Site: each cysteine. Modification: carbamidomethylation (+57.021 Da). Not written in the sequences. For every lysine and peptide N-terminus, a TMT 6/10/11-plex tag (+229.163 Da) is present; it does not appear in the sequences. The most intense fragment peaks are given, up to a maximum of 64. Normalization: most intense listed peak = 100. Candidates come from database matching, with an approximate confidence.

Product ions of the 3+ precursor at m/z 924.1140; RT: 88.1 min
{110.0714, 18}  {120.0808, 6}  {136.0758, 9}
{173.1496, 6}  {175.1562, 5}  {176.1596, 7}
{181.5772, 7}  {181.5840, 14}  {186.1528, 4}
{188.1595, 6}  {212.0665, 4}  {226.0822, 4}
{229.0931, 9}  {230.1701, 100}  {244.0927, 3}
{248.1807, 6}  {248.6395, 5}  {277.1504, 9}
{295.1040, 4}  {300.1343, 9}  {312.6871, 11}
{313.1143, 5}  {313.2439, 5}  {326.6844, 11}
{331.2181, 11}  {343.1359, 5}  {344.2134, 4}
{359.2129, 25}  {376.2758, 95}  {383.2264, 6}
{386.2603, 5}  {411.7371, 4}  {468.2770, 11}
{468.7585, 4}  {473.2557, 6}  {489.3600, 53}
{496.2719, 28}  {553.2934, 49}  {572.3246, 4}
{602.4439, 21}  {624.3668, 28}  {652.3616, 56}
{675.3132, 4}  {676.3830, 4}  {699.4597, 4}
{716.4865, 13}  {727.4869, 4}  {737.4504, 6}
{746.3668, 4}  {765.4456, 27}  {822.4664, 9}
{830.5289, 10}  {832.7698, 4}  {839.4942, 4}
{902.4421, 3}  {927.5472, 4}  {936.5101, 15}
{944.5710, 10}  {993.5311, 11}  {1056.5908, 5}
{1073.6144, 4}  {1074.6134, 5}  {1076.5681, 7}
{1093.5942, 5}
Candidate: EHGVLGNGM(ox)NES(ph)FENNNLIK
How sure: confident, 99%
Modified residues: oxidation on M9 and phosphorylation on S12
Monoisotopic mass: 2769.3199 Da
Mass error: +0.1 ppm
Matched intensity: 82%
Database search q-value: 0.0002
Species: Plasmodium falciparum
Observed mass: 2769.320 Da
Assignments: 110.0714 [immonium H]; 120.0808 [immonium F]; 226.0822 [internal NE-H2O]; 229.0931 [internal NN]; 230.1701 [tag ion]; 244.0927 [internal NE]; 248.6395 [b2^2]; 277.1504 [b3^2]; 326.6844 [b4^2]; 331.2181 [a1]; 343.1359 [internal NNN]; 359.2129 [b1]; 376.2758 [y1]; 383.2264 [b5^2]; 411.7371 [b6^2]; 468.2770 [a2]; 468.7585 [b7^2]; 489.3600 [y2]; 496.2719 [b2]; 553.2934 [b3]; 602.4439 [y3]; 624.3668 [a4]; 652.3616 [b4]; 699.4597 [y4-NH3]; 716.4865 [y4]; 737.4504 [a5]; 765.4456 [b5]; 822.4664 [b6]; 830.5289 [y5]; 927.5472 [y6-NH3]; 936.5101 [b7]; 944.5710 [y6]; 993.5311 [b8]; 1056.5908 [y7-NH3]; 1073.6144 [y7]; 1074.6134 [y7+i]; 1076.5681 [b9-CH4SO]

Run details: Species: Plasmodium falciparum 3D7. The sample: strain: 3D7 DiCre PP7-HA:loxP; material: schizonts (saponin-lysed parasite pellet); medium: RPMI 1640 with Albumax II in human erythrocytes; extract: SMOAC phosphopeptide enrichment, basic reversed-phase fractionation; tmt channels: vehicle (DMSO) vs rapamycin-induced PP7 disruption, 5 each; fraction: fraction 4. Protease: trypsin. Spectra were recorded on Orbitrap Eclipse using HCD fragmentation.